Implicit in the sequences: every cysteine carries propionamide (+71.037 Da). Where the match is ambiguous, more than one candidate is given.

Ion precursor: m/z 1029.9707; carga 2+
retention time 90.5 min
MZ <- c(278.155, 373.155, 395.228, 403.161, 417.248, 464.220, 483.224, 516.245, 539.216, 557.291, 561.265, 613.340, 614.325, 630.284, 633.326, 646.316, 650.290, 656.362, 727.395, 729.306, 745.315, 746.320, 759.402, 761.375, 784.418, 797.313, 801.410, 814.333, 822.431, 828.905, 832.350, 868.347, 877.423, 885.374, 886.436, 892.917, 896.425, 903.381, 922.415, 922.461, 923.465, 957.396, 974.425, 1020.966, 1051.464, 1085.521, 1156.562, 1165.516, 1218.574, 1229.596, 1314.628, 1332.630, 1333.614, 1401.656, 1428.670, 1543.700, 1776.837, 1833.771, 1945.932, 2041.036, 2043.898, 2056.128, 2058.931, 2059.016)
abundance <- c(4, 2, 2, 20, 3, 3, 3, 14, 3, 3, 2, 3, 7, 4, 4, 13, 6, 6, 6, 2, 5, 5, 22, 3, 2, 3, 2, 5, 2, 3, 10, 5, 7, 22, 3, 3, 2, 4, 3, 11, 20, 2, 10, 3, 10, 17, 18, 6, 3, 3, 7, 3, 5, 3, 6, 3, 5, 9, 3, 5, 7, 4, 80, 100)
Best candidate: YVEM(ox)STFDIASDAFATFK
Certainty: probable, 90%
PTMs: oxidation on M4; Chemical formula: C94H135N19O31S; Calculated mass: 2057.9292 Da; Intensity explained: 18%; Cleavages seen: 5 of 17; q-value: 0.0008; Precursor neutral mass: 2057.927 Da; Stretches of unproven order: Y1-M4, S5-T6, F7-A10, S11-A13, F14-A15, T16-K18
Annotation:
395.228 y3
539.216 b4
613.340 y5
886.436 y8
1020.966 prec-H2O++
1314.628 y12-H2O
1332.630 y12
2058.931 prec

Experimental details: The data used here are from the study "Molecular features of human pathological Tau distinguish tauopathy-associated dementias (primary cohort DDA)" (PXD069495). Sample source (organism): Homo sapiens. Conditions of this sample: material: cerebral cortex; clinical group: chronic traumatic encephalopathy; extract: sarkosyl-insoluble fraction. Protein digestion was performed with trypsin. For these measurements the instrument was timsTOF Pro.